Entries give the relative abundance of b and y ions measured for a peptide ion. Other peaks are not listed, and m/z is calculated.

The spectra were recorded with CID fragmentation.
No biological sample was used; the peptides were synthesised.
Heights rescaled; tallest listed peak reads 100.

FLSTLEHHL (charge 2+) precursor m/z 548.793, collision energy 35
[261.160,25] (b2) / [269.161,8] (y2) / [324.677,2] (y5++) / [348.192,6] (b3)
[375.201,2] (y6++) / [406.220,10] (y3) / [418.717,56] (y7++) / [449.239,2] (b4)
[475.259,16] (y8++) / [483.246,16] (b8++) / [535.262,20] (y4) / [562.324,2] (b5)
[648.346,19] (y5) / [691.366,1] (b6) / [749.394,21] (y6) / [828.425,3] (b7)
[836.426,100] (y7) / [949.510,2] (y8) / [965.484,3] (b8)

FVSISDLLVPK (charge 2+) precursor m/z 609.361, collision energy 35
[244.166,40] (y2) / [247.144,24] (b2) / [334.176,6] (b3) / [343.234,26] (y3)
[447.260,3] (b4) / [456.318,4] (y4) / [486.292,2] (y9++) / [534.292,3] (b5)
[535.826,2] (y10++) / [569.402,3] (y5) / [649.319,2] (b6) / [684.429,9] (y6)
[762.403,2] (b7) / [771.461,36] (y7) / [875.487,15] (b8) / [884.545,10] (y8)
[971.577,100] (y9) / [974.556,36] (b9) / [1071.609,1] (b10)

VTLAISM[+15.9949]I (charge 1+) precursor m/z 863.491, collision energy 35
[279.137,7] (y2) / [314.207,3] (b3) / [366.169,35] (y3) / [385.245,26] (b4)
[479.253,36] (y4) / [498.329,62] (b5) / [550.291,39] (y5) / [585.361,15] (b6)
[663.375,45] (y6) / [732.396,100] (b7) / [764.422,3] (y7)

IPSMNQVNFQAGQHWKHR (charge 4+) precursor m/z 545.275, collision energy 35
[175.119,2] (y1) / [211.144,1] (b2) / [298.176,2] (b3) / [312.178,3] (y2)
[313.680,1] (y4++) / [316.835,1] (y7+++) / [340.514,4] (y8+++) / [382.209,2] (y5++)
[383.200,4] (y9+++) / [429.217,4] (b4) / [432.223,22] (y10+++) / [440.273,3] (y3)
[446.238,3] (y6++) / [470.238,14] (y11+++) / [474.749,20] (y7++) / [503.260,9] (y12+++)
[510.268,99] (y8++) / [574.297,24] (y9++) / [583.961,2] (y14+++) / [622.974,2] (b16+++)
[626.352,4] (y4) / [627.641,3] (y15+++) / [647.831,30] (y10++) / [656.652,6] (y16+++)
[668.660,1] (b17+++) / [671.318,38] (b6) / [689.003,22] (y17+++) / [704.853,100] (y11++)
[754.387,6] (y12++) / [770.387,16] (b7) / [884.429,14] (b8)

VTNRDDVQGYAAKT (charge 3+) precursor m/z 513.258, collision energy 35
[201.123,4] (b2) / [248.160,7] (y2) / [277.153,3] (y5++) / [305.663,2] (y6++)
[319.198,6] (y3) / [351.164,8] (b6++) / [369.693,25] (y7++) / [390.235,20] (y4)
[400.698,27] (b7++) / [419.227,4] (y8++) / [464.728,65] (b8++) / [471.267,3] (b4)
[476.740,1] (y9++) / [493.239,20] (b9++) / [553.298,16] (y5) / [574.770,19] (b10++)
[586.294,2] (b5) / [610.320,100] (y6) / [612.304,5] (y11++) / [645.807,16] (b12++)
[669.326,36] (y12++) / [701.321,19] (b6) / [709.855,46] (b13++) / [719.850,20] (y13++)
[738.378,25] (y7) / [800.390,31] (b7) / [928.448,3] (b8) / [985.470,2] (b9)
[1219.570,2] (b11) / [1290.607,5] (b12)

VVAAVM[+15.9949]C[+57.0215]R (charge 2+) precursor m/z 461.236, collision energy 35
[175.119,12] (y1) / [270.181,38] (b3) / [291.130,3] (y4++) / [326.649,3] (y5++)
[335.150,21] (y2) / [341.218,35] (b4) / [440.287,35] (b5) / [482.185,50] (y3)
[581.253,62] (y4) / [587.322,15] (b6) / [652.291,100] (y5) / [747.353,6] (b7)